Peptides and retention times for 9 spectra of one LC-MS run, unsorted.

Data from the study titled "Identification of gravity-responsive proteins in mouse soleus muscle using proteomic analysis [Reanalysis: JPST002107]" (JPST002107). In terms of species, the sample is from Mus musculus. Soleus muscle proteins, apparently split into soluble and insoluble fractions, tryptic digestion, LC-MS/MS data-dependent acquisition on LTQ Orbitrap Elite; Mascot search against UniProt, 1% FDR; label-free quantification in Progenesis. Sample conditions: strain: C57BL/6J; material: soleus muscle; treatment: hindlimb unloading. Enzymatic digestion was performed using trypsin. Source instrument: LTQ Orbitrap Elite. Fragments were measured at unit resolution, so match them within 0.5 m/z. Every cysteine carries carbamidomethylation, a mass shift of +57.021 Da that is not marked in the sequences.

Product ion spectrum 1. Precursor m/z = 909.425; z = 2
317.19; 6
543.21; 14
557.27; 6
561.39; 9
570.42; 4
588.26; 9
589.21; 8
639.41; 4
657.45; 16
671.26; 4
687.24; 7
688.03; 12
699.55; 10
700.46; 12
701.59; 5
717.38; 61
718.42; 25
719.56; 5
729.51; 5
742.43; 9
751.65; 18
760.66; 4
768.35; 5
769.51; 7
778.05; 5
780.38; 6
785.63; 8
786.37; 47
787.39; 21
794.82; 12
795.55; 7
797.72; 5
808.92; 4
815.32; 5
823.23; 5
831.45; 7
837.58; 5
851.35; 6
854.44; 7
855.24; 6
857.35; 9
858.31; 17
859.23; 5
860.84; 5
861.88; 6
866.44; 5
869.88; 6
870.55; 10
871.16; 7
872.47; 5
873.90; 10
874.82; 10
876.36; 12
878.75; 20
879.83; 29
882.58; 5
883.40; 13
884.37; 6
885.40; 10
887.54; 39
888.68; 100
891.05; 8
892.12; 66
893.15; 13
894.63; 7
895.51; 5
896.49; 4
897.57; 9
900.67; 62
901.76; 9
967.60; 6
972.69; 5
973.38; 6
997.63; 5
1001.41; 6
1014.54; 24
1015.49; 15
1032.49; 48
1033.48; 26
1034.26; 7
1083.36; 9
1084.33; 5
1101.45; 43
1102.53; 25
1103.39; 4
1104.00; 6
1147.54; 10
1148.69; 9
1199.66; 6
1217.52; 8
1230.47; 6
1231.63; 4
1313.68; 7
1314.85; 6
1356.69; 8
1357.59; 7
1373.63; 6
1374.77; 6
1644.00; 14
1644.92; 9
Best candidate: TQSKPEDEADEWARR
Reliability: firm
Runners-up: nothing close
Peak annotations: 317.19 b3, 570.42 y4-H2O, 588.26 y4, 671.26 b6, 717.38 y5, 718.42 y5 isotope, 742.43 y12-H2O^2, 751.65 y12^2, 768.35 b7-H2O, 786.37 b7, 787.39 b7 isotope, 794.82 y13^2, 815.32 y6-NH3, 885.40 y7-H2O, 900.67 prec-H2O^2, 1014.54 y8-H2O, 1032.49 y8, 1033.48 y8 isotope, 1101.45 b10, 1102.53 b10 isotope, 1147.54 y9, 1148.69 y9 isotope, 1230.47 b11, 1231.63 b11 isotope, 1356.69 y11-NH3, 1357.59 y11-NH3 isotope, 1373.63 y11, 1374.77 y11 isotope
Retention time: 32.0 min

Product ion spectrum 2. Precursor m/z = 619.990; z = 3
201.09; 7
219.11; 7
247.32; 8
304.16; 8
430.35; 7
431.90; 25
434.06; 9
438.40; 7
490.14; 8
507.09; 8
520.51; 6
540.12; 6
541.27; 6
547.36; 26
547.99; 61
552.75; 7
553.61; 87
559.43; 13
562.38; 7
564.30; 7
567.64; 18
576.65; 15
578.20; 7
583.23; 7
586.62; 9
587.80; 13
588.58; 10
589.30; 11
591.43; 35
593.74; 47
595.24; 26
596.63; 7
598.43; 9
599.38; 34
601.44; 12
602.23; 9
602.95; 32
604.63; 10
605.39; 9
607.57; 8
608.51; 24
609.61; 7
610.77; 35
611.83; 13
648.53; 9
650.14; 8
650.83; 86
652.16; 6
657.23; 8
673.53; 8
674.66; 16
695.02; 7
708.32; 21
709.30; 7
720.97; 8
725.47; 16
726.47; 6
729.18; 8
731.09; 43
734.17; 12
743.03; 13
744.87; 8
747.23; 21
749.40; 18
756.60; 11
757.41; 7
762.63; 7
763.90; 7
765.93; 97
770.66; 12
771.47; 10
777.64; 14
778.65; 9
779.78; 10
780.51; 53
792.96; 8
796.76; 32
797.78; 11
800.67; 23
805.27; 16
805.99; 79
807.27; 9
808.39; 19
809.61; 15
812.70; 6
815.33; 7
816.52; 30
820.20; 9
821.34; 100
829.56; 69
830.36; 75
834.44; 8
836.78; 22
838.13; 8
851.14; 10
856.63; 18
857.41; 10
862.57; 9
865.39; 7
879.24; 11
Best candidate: SLQDDPKLVHYMNVAK
Reliability: firm
Runners-up: nothing close
Peak annotations: 547.99 b14^3, 553.61 y14^3, 562.38 y5, 567.64 b10^2, 650.83 y11^2, 708.32 y6-NH3 or y12^2, 725.47 y6, 726.47 y6 isotope, 821.34 b14^2, 829.56 y14^2, 856.63 b15^2, 862.57 y7
Retention time: 49.6 min

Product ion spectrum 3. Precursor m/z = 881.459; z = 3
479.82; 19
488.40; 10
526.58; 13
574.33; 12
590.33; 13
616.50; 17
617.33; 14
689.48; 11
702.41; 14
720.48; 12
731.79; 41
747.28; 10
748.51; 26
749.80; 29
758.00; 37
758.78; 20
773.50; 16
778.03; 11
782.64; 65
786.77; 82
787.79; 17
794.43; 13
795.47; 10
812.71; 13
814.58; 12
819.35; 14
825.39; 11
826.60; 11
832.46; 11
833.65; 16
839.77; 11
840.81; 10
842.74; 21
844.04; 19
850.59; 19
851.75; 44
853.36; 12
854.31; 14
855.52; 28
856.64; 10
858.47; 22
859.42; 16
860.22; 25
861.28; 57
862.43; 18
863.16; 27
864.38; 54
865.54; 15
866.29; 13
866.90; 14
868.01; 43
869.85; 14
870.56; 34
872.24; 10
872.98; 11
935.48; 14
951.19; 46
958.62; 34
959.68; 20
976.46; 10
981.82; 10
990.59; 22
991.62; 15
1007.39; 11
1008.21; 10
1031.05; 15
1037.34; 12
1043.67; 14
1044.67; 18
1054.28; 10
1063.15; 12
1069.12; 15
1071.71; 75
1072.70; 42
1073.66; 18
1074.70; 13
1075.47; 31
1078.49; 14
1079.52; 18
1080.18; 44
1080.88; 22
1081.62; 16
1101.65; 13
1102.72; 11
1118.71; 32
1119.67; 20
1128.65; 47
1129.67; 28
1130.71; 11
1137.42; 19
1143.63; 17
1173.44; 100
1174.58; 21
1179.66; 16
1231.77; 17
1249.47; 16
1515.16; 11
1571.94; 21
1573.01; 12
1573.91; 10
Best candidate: RQFAAQANAIGPWIQNKMEEIAR
Reliability: firm
Runners-up: nothing close
Peak annotations: 479.82 b9^2, 488.40 y4, 574.33 b5, 702.41 b6, 748.51 y6, 758.00 y12^2, 773.50 b7, 786.77 y13^2, 870.56 b8-NH3, 958.62 b9, 959.68 b9 isotope, 990.59 y8, 991.62 y8 isotope, 1043.67 a10, 1071.71 b10, 1072.70 b10 isotope, 1101.65 y9-NH3, 1102.72 y9-NH3 isotope, 1118.71 y9, 1119.67 y9 isotope, 1128.65 b11, 1129.67 b11 isotope, 1179.66 y21^2, 1231.77 y10, 1571.94 y13, 1573.01 y13 isotope
Retention time: 83.4 min

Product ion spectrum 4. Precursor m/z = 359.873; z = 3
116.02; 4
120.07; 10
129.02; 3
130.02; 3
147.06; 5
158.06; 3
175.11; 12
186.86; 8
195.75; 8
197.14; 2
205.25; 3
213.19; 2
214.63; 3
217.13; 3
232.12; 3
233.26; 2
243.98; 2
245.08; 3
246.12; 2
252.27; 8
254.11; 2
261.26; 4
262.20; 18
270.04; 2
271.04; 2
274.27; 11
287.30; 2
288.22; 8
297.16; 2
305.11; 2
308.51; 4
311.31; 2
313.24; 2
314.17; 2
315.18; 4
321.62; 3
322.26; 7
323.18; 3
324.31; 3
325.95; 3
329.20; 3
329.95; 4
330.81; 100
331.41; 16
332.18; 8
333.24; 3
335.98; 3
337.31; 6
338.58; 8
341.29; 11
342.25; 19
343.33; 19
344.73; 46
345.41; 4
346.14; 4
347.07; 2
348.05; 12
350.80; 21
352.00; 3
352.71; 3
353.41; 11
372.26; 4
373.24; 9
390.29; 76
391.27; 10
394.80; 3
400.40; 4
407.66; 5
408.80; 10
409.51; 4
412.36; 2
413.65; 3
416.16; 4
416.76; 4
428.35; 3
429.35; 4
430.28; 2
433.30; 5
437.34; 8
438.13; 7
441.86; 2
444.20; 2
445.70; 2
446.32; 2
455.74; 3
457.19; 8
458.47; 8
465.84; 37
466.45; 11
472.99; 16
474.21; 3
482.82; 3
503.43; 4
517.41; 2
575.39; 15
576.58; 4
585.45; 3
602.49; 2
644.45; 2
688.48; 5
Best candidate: FGKELIQSR
Reliability: firm
Runners-up: nothing close
Peak annotations: 120.07 imm. F, 175.11 y1, 195.75 y3^2, 262.20 y2, 288.22 b5^2, 344.73 b6^2, 373.24 y6^2 or y3-NH3, 390.29 y3, 391.27 y3 isotope, 408.80 b7^2, 465.84 y8^2, 503.43 y4, 575.39 b5, 576.58 b5 isotope, 688.48 b6
Retention time: 29.6 min

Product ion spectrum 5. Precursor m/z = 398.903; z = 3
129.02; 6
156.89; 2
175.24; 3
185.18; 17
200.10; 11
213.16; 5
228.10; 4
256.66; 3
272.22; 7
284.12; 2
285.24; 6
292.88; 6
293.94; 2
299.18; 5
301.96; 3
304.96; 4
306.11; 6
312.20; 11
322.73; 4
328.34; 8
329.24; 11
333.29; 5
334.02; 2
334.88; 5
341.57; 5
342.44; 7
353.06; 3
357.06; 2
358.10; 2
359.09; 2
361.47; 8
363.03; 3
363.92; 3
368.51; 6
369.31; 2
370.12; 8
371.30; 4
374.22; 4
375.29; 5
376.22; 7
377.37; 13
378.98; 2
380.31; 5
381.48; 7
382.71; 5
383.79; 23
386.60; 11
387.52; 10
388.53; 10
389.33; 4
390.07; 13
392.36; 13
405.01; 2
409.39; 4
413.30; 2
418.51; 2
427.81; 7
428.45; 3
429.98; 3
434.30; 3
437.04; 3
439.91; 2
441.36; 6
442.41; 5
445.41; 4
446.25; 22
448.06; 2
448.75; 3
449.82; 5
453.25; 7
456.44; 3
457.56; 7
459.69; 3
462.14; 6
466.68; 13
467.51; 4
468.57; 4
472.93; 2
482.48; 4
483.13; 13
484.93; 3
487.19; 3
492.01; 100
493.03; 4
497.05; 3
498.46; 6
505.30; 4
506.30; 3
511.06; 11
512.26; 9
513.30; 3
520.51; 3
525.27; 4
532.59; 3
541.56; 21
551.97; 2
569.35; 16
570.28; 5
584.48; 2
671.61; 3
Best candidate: LVKDKVAEHR
Reliability: firm
Runners-up: nothing close
Peak annotations: 185.18 a2, 213.16 b2, 312.20 y2, 492.01 y8^2, 511.06 b9^2, 541.56 y9^2
Retention time: 13.5 min

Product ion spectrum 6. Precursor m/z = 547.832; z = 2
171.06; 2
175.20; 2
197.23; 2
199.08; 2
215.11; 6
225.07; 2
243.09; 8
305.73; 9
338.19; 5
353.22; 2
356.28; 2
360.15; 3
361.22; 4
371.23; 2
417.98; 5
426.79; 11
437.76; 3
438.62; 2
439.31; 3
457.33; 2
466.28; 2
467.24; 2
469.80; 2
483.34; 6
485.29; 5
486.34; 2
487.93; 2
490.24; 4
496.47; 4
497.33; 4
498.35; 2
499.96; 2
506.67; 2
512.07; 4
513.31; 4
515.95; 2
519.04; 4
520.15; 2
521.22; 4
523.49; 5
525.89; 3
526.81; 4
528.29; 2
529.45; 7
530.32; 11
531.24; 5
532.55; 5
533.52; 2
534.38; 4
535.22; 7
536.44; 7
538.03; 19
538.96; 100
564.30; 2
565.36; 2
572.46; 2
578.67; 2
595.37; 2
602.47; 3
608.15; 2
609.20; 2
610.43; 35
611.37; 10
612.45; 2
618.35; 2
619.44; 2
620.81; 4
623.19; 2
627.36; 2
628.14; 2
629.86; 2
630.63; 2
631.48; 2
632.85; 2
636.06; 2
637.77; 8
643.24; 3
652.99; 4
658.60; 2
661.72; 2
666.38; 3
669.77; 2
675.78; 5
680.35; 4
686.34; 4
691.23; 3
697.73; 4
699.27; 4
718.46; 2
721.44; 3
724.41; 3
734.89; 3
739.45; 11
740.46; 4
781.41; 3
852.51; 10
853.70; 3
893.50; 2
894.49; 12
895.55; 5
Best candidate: EIIEPPKIR
Reliability: firm
Runners-up: nothing close
Peak annotations: 215.11 a2, 225.07 b2-H2O, 243.09 b2, 305.73 y5^2, 338.19 b3-H2O, 426.79 y7^2, 485.29 b4, 486.34 b4 isotope, 513.31 y4, 538.96 prec-H2O^2, 564.30 b5-H2O, 610.43 y5, 611.37 y5 isotope, 721.44 y6-H2O, 739.45 y6, 740.46 y6 isotope, 852.51 y7, 853.70 y7 isotope
Retention time: 40.3 min

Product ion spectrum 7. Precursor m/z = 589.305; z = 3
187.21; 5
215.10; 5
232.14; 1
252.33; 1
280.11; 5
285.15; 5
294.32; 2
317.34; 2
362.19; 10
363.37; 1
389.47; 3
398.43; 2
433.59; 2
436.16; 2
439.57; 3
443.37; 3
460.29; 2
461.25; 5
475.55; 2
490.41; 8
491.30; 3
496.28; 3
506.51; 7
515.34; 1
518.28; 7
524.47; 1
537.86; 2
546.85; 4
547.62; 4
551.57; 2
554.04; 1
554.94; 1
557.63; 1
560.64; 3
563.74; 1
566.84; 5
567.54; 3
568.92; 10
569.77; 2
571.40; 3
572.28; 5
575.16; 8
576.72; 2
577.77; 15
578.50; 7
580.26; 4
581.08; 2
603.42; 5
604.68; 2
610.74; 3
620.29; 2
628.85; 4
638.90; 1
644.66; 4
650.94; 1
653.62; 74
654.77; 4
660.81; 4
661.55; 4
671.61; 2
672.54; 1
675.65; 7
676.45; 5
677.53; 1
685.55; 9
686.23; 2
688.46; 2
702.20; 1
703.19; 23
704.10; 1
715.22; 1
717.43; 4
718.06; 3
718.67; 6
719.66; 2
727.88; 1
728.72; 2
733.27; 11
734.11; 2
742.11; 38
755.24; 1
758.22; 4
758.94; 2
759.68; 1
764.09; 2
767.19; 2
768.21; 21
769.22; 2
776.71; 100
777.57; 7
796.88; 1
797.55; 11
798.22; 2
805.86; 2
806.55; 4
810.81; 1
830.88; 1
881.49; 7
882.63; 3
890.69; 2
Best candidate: DVFVPDDKEEFVKAK
Reliability: good
Runners-up: nothing close
Peak annotations: 215.10 b2, 362.19 b3, 363.37 b3 isotope, 461.25 b4, 653.62 y11^2, 703.19 y12^2, 768.21 y13-NH3^2, 776.71 y13^2
Retention time: 47.2 min

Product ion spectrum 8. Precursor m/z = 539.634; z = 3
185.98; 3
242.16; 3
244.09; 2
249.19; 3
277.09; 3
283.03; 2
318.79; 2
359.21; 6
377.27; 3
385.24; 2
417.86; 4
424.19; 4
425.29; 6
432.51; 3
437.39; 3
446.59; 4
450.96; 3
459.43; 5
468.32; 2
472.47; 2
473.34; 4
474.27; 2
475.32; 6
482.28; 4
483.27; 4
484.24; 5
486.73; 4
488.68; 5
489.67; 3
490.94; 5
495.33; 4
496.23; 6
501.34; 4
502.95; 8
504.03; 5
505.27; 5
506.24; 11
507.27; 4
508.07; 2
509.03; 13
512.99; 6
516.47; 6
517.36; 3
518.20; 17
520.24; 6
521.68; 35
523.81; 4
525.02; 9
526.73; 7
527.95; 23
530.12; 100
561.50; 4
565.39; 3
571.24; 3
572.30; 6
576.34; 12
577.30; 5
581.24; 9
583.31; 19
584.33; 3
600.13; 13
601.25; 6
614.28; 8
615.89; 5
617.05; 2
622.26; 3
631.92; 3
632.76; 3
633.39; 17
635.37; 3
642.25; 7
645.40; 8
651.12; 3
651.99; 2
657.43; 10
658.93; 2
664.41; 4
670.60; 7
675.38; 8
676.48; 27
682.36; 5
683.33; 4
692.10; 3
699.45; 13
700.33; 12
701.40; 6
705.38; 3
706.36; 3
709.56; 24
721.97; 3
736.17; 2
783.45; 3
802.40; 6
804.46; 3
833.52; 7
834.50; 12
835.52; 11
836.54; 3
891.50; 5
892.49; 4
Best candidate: AKKGSSFQTVSALHR
Reliability: firm
Runners-up: nothing close
Peak annotations: 385.24 b4, 425.29 y3, 496.23 y4, 509.03 b10-H2O^2, 518.20 b10^2, 530.12 y9^2, 583.31 y5, 584.33 y5 isotope, 645.40 y12^2, 682.36 y6, 709.56 y13^2, 783.45 y7, 834.50 b8
Retention time: 22.8 min

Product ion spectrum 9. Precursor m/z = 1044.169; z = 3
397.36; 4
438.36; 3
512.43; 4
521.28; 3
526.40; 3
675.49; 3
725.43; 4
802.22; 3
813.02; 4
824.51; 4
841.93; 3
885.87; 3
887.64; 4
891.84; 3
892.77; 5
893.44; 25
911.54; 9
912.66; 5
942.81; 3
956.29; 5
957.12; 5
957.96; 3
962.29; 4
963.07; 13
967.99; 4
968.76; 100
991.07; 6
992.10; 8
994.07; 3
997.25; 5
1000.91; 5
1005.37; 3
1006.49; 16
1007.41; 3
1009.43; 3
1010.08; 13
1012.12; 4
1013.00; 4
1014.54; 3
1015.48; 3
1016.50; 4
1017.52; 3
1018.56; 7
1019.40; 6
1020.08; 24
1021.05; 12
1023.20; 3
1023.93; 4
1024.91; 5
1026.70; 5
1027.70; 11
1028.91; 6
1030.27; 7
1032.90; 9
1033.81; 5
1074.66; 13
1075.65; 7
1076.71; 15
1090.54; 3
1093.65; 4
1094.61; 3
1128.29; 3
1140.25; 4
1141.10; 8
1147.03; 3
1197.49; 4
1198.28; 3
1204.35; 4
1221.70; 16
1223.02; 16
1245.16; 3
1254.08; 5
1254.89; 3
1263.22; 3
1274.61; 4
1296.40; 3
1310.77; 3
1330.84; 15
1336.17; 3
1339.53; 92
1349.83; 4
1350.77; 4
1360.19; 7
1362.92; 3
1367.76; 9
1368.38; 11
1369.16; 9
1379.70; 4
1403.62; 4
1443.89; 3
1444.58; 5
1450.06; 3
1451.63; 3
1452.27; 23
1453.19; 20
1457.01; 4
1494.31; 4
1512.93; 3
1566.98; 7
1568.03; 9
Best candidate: NNPEPWNKLGPNEQYKFYSVNVDYSK
Reliability: firm
Runners-up: nothing close
Peak annotations: 397.36 y3, 512.43 y4, 725.43 y6, 824.51 y7, 893.44 y8-H2O, 911.54 y8, 912.66 y8 isotope, 991.07 y16^2, 1006.49 y25^3, 1074.66 y9, 1093.65 b9, 1094.61 b9 isotope, 1140.25 y19^2, 1221.70 y10, 1349.83 y11, 1350.77 y11 isotope, 1367.76 b23^2, 1512.93 y12
Retention time: 69.0 min